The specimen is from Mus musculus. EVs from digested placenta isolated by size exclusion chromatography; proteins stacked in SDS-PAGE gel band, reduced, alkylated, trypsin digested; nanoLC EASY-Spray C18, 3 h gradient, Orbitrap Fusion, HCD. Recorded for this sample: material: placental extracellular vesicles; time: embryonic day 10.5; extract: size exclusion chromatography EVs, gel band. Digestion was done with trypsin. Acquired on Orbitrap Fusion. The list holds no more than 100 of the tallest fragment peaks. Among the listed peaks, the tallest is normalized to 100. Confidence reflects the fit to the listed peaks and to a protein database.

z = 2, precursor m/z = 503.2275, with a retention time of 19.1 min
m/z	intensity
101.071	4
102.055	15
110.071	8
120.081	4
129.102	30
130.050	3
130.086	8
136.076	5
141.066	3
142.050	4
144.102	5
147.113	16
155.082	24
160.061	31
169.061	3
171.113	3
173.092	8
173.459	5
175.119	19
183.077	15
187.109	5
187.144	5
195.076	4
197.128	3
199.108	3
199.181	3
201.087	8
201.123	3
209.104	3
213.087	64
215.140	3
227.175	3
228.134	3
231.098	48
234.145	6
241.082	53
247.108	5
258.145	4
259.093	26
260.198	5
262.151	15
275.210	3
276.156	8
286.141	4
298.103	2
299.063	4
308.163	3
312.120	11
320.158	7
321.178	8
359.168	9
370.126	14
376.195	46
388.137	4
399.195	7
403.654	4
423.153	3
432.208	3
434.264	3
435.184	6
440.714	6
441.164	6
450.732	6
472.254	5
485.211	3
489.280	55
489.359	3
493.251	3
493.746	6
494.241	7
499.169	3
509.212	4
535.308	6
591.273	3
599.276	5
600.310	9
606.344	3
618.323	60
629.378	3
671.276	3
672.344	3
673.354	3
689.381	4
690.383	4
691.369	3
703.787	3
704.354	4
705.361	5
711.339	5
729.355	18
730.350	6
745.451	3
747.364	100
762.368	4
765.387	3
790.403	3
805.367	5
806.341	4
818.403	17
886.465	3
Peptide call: EEEELGGSR (confidence 60%) or EEELEGGSR (confidence 10%) or another sequence or form (confidence 30%)
The order of two neighbouring residues is in doubt.
Neutral mass: 1004.440 Da
Explained peaks, taking the likeliest candidate: 747.36 (y7) | 618.32 (y6) | 489.28 (y5) | 241.08 (b2-H2O) | 231.10 (a2) | 376.20 (y4) | 259.09 (b2) | 175.12 (y1) | 729.36 (y7-H2O) | 262.15 (y2) | 102.06 (a1) | 370.13 (b3-H2O) | 600.31 (y6-H2O) | 359.17 (y4-NH3) | 730.35 (y7-H2O iso1) | 472.25 (y5-NH3) | 388.14 (b3) | 499.17 (b4-H2O) | 171.11 (internal LG) | 228.13 (internal LGG)